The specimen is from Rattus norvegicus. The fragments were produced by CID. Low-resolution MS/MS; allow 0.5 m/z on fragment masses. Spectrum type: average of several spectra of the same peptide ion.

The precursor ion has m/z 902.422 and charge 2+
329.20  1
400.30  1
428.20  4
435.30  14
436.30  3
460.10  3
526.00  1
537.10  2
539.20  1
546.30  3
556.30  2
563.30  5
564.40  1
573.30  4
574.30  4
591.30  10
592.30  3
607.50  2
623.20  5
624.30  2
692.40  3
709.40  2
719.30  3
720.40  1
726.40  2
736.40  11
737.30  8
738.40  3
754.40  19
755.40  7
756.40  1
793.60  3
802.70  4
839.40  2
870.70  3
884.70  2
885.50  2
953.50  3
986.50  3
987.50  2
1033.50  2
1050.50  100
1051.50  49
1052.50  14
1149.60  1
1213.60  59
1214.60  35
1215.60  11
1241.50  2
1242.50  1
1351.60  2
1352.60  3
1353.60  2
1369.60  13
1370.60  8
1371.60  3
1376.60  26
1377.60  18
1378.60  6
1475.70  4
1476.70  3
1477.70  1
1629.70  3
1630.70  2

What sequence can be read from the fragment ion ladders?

The precursor is at m/z 902.422, its charge is 2+, and its neutral mass is 1802.829 Da.

From a start of water plus a proton (19.018), the y ions read from the C-terminal end:
y ion 435.30: +416.28 = a gap that this step does not resolve
y ion 692.40: +257.10 = maybe A + W, or E + K/Q, or R + T; order not shown
y ion 839.40: +147.00 = possibly F, or M(+15.99)
y ion 953.50: +114.10 = N
y ion 1050.50: +97.00 = P
y ion 1213.60: +163.10 = Y
y ion 1376.60: +163.00 = Y
y ion 1475.70: +99.10 = V
From the end of the y ladder to the whole peptide (MH+): 328.14 = a gap that this step does not resolve

b ladder, read from the N-terminal end, beginning with a proton (1.007):
b ion 329.20: +328.19 = a gap that this step does not resolve
b ion 428.20: +99.00 = V
b ion 591.30: +163.10 = Y
b ion 754.40: +163.10 = Y
b ion 1241.50: +487.10 = a gap that this step does not resolve
b ion 1369.60: +128.10 = K/Q
b ion 1629.70: +260.10 = maybe E + M, or F + L/I, or L/I + M(+15.99), or P + Y; order not shown
Last b ion to whole peptide (MH+, less water): 156.13 = R

Joining the ladders at b 1241.50 and y 692.40: 129.06 = E

Reading, N- to C-terminus: [gap 328.19]VYYPN[gap 147.00]E(K/Q)[gap 260.10]R (unresolved stretches are given as masses).

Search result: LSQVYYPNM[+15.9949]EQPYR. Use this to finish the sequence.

328.19 Da is LSQ, whose residues add up to 328.175.
147.00 Da is M[+15.9949], whose residues add up to 147.035.
260.10 Da is PY, whose residues add up to 260.116.
Calculated mass 1802.830 Da; observed 1802.829 Da.

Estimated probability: 99%
Identified fragments: 329.20 (b(3)); 428.20 (b(4)); 435.30 (y(3)); 436.30 (y(3) iso1); 546.30 (y(4)-NH3); 573.30 (b(5)-H2O); 574.30 (b(5)-NH3); 591.30 (b(5)); 592.30 (b(5) iso1); 692.40 (y(5)); 736.40 (b(6)-H2O); 754.40 (b(6)); 755.40 (b(6) iso1); 839.40 (y(6)); 953.50 (y(7)); 1050.50 (y(8)); 1051.50 (y(8) iso1); 1213.60 (y(9)); 1214.60 (y(9) iso1); 1241.50 (b(10)); 1242.50 (b(10) iso1); 1351.60 (b(11)-H2O); 1352.60 (b(11)-NH3); 1353.60 (b(11)-NH3 iso1); 1369.60 (b(11)); 1370.60 (b(11) iso1); 1376.60 (y(10)); 1377.60 (y(10) iso1); 1475.70 (y(11)); 1476.70 (y(11) iso1); 1629.70 (b(13)); 1630.70 (b(13) iso1)